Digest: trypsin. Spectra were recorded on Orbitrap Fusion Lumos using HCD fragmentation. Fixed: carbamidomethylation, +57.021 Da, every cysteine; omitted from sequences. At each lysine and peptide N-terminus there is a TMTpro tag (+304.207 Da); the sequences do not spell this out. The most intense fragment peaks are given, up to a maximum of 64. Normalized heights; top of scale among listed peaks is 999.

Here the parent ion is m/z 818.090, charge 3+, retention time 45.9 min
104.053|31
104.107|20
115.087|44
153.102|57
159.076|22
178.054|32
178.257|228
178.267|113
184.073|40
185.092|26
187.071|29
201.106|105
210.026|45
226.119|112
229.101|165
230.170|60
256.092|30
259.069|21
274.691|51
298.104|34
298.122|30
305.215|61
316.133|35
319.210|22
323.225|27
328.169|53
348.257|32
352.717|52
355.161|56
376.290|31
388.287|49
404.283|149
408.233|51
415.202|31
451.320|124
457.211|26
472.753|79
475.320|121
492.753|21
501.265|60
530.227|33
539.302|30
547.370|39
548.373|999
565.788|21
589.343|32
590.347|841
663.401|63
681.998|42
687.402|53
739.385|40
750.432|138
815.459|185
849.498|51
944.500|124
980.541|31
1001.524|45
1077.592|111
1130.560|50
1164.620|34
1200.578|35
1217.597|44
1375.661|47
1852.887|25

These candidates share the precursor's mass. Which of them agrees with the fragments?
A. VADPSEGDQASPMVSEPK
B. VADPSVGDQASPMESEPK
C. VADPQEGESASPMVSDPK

Choose C, VADPQEGESASPMVSDPK.

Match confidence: very high, 99%
Peak labels:
451.320,y1
548.373,y2
274.691,y2(2+)
663.401,y3
750.432,y4
849.498,y5
980.541,y6
1077.592,y7
539.302,y7(2+)
1164.620,y8
404.283,b1
475.320,b2
590.347,b3
687.402,b4
815.459,b5
944.500,b6
1001.524,b7
1130.560,b8
1217.597,b9
1375.661,b11
1200.578,b9-NH3
376.290,a1
159.076,int SA
185.092,int SP
187.071,int AD
201.106,int PM-CO
226.119,int PQ
229.101,int PM
298.122,int SPM-H2O
316.133,int SPM
328.169,int PMV
355.161,int PQE
415.202,int SPMV
530.227,int PMVSD
104.053,M immonium
305.215,whole tag